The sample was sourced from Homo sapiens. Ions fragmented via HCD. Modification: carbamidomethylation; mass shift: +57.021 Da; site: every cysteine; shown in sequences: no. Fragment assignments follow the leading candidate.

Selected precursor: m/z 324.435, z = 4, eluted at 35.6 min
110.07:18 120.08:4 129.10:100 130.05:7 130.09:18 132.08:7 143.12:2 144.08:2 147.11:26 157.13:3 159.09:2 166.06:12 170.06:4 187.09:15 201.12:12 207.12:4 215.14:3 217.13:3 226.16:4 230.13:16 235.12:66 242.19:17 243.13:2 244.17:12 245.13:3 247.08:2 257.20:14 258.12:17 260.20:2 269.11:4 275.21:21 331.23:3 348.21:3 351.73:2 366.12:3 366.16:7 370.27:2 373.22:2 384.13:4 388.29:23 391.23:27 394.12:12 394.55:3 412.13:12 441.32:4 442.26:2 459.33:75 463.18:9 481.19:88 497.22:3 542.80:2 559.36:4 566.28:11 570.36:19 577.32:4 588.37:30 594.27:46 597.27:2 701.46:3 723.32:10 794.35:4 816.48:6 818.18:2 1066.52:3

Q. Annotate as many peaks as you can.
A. y1 147.11; y2 275.21; y3 388.29; y4 459.33; y5 588.37; y6 701.46; y7 816.48; y9^2+ 542.80; y10^3+ 394.55; b5 594.27; y1-18 129.10; y1-17 130.09; y2-18 257.20; y4-18 441.32; y5-18 570.36; a5 566.28; internal-PHM 366.16; internal-HMD 384.13; internal-EALK 442.26; internal-PHMD 481.19; internal-HMDI 497.22; internal-PHMDIE 723.32; imm. H 110.07

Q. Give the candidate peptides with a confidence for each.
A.
* IPHMDIEALKK 0.99

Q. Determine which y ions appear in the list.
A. y1, y2, y3, y4, y5, y6, y7, y9 and y10.

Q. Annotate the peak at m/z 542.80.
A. The signal at m/z 542.80 corresponds to y9^2+, namely the last 9 residues (HMDIEALKK), charge 2+.